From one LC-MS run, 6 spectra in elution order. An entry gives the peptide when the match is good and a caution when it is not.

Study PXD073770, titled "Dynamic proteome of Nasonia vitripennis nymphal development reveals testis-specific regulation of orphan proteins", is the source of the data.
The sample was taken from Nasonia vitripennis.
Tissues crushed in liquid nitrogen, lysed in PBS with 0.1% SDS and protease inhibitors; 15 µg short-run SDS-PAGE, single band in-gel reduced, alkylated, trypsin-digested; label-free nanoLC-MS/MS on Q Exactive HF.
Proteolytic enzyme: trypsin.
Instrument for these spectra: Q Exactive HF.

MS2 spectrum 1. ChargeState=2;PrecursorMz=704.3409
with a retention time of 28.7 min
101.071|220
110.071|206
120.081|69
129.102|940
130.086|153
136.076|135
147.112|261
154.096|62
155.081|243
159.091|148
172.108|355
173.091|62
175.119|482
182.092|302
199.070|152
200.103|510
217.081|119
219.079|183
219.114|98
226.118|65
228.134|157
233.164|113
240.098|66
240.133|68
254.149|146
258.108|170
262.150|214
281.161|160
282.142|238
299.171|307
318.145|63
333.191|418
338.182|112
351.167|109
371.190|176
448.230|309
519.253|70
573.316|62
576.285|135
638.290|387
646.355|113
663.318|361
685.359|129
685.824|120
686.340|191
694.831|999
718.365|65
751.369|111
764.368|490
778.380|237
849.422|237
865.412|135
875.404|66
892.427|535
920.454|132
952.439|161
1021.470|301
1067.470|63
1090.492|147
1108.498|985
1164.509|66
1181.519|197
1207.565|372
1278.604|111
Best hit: QAVSEQTSQWSR with an M+1 precursor
ID confidence: very high, 99%
Peaks accounted for: a1 = 101.07 | imm W = 159.09 | a2 = 172.11 | y1 = 175.12 | b2-18 = 182.09 | internal SE-18 = 199.07 | b2 = 200.10 | internal SE = 217.08 | internal EQ-18 = 240.10 | internal EQ = 258.11 | y2 = 262.15 | b3-18 = 281.16 | b3-17 = 282.14 | b3 = 299.17 | y3 = 448.23 | y4 = 576.29 | y5 = 663.32 | parent-18^2 = 694.83 | y6 = 764.37 | y7-17 = 875.40 | y7 = 892.43 | y8 = 1021.47 | y9-18 = 1090.49 | y9 = 1108.50 | y10 = 1207.57 | y11 = 1278.60

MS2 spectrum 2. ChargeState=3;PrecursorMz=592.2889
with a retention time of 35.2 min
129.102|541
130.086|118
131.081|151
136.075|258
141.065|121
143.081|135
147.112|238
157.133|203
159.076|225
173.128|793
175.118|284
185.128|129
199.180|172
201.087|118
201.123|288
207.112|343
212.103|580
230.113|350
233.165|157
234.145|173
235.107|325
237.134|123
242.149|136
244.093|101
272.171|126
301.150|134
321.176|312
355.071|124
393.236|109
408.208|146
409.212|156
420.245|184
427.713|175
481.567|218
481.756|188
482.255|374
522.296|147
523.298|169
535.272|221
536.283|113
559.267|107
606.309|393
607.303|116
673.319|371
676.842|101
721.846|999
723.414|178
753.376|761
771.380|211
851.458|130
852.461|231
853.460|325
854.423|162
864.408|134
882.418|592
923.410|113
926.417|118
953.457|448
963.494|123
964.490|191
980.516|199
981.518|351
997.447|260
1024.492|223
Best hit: TGGHMMDVRTADGSIVK
ID confidence: very low, 25%
Peaks accounted for: y1-18 = 129.10 | y1-17 = 130.09 | a2 = 131.08 | b2-18 = 141.07 | y1 = 147.11 | b2 = 159.08 | y10^2 = 523.30 | y14-18^2 = 771.38

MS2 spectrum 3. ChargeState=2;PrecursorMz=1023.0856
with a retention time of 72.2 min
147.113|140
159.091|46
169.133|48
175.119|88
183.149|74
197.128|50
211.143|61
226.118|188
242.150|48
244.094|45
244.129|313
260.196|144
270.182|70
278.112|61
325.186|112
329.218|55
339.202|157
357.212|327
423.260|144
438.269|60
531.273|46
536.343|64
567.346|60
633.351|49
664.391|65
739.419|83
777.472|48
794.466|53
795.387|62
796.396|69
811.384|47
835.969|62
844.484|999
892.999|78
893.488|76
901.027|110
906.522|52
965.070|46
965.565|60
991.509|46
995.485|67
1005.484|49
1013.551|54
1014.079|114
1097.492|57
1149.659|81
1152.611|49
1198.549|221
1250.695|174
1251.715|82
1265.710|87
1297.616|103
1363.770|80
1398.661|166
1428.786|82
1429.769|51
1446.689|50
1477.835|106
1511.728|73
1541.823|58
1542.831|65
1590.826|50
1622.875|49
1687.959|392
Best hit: DKIPINLTKDEIQLYIK with an M+1 precursor
ID confidence: very high, 99%
Peaks accounted for: y1 = 147.11 | internal IP-28 = 183.15 | internal IP = 211.14 | b2-18 = 226.12 | internal IQ = 242.15 | b2 = 244.13 | y2 = 260.20 | internal PIN = 325.19 | a3 = 329.22 | b3-18 = 339.20 | b3 = 357.21 | y3 = 423.26 | internal IPIN = 438.27 | y4 = 536.34 | b5 = 567.35 | y12^2 = 739.42 | b7 = 794.47 | y14-17^2 = 835.97 | y14^2 = 844.48 | b15^2 = 893.00 | y15^2 = 901.03 | y7 = 906.52 | y16^2 = 965.07 | y16^2 iso1 = 965.57 | parent-17^2 = 1014.08 | y9 = 1149.66 | y10 = 1250.70 | y11 = 1363.77 | y12 = 1477.84 | y14 = 1687.96

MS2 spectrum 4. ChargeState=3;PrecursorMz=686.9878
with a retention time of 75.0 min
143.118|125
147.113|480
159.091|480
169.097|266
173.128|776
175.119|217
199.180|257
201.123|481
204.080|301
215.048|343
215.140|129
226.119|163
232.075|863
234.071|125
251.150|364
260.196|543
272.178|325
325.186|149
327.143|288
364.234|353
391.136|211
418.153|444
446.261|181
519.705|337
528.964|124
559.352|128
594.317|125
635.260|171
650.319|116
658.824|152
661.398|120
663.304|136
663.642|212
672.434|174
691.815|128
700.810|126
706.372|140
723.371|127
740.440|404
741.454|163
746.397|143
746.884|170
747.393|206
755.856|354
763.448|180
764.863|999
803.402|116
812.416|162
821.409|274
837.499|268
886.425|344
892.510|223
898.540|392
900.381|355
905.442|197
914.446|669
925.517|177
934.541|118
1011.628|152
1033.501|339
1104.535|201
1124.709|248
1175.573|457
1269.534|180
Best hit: AC(cam)WIPDEKEGYLLGEIK, carrying a calcium ion in place of two protons (+37.947 Da) at an undetermined site
ID confidence: high, 90%
Peaks accounted for: y1 = 147.11 | imm W = 159.09 | a2 = 204.08 | b2 = 232.08 | y2 = 260.20 | b3 = 418.15 | y4 = 446.26 | b8^2 = 519.71 | y6 = 672.43 | y13-18^2 = 755.86 | y13^2 = 764.86 | y14^2 = 821.41 | y8 = 892.51 | b15^2 = 900.38 | y15-18^2 = 905.44 | y15^2 = 914.45

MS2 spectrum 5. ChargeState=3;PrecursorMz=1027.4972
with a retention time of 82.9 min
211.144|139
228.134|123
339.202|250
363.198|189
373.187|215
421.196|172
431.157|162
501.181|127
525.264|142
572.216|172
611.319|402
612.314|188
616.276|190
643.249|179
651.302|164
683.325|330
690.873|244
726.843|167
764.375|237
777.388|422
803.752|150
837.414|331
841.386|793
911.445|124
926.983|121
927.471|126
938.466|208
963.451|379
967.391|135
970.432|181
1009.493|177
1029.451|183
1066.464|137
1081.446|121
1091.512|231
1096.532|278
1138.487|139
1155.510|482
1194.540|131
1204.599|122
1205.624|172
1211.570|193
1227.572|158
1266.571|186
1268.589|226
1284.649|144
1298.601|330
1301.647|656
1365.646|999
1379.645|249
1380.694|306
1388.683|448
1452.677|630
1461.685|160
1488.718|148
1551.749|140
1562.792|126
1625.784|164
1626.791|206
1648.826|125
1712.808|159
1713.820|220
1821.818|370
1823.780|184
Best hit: N(deam)FQATPNDKTLFTLNFMSATPEPGFYK
ID confidence: very low, 25%
Other candidates: NFQATPN(deam)DKTLFTLNFMSATPEPGFYK [very low, 20%]; NFQATPNDKTLFTLN(deam)FMSATPEPGFYK [very low, 10%]
Peaks accounted for for the first candidate: y5 = 611.32 | y7 = 837.41 | y8 = 938.47 | y9 = 1009.49 | y10 = 1096.53 | y11 = 1227.57

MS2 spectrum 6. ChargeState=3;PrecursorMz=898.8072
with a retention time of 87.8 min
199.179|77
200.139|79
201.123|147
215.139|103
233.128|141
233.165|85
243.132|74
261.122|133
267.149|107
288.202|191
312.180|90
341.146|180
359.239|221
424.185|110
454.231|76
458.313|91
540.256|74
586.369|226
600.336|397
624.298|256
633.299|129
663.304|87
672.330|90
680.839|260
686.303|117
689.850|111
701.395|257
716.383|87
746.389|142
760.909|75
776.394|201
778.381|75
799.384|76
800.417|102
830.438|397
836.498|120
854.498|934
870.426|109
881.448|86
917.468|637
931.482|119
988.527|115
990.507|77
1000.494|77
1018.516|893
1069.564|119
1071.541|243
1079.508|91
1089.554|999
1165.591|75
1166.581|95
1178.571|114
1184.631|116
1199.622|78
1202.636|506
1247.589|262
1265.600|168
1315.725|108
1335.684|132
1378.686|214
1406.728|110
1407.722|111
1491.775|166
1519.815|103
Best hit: DKYQQISDTVSLLIATSEDQVALR with an M+1 precursor
ID confidence: very high, 99%
Peaks accounted for: internal IS = 201.12 | y2 = 288.20 | y3 = 359.24 | y4 = 458.31 | b9^2 = 540.26 | y5 = 586.37 | b11-18^2 = 624.30 | b11^2 = 633.30 | b5 = 663.30 | b12-18^2 = 680.84 | b12^2 = 689.85 | y6 = 701.40 | b13^2 = 746.39 | b6 = 776.39 | y7 = 830.44 | y8 = 917.47 | y9-18 = 1000.49 | y9 = 1018.52 | y10-18 = 1071.54 | b9 = 1079.51 | y10 = 1089.55 | b10 = 1178.57 | y11-18 = 1184.63 | y11 = 1202.64 | b11-18 = 1247.59 | b11 = 1265.60 | y12 = 1315.73 | b12 = 1378.69 | b13 = 1491.78